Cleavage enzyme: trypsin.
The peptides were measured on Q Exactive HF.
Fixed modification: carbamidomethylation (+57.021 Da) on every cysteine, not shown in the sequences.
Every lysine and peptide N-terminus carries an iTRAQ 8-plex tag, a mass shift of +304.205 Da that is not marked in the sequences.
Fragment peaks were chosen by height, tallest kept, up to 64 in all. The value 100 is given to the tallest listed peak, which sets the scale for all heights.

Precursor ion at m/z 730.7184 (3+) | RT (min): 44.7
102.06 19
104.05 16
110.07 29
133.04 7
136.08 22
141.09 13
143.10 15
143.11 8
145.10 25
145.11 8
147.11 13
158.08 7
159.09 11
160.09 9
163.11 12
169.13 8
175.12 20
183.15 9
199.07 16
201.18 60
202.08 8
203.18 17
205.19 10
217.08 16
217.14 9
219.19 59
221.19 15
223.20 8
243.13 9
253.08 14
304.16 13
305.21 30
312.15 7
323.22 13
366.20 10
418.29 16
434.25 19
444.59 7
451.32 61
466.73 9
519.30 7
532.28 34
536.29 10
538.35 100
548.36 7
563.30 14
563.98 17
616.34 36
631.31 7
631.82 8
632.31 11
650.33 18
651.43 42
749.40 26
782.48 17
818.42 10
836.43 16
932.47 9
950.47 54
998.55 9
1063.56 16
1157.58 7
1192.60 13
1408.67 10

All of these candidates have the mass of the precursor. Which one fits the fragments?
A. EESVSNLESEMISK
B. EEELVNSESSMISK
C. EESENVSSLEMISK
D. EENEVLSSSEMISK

A

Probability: 99%
Peak identities: y1 at 451.32; y2 at 538.35; y3 at 651.43; y4 at 782.48; y6 at 998.55; b1 at 434.25; b2 at 563.30; b3 at 650.33; b4 at 749.40; b5 at 836.43; b6 at 950.47; b7 at 1063.56; b8 at 1192.60; b10 at 1408.67; b5-18 at 818.42; b6-18 at 932.47; imm E at 102.06; imm M at 104.05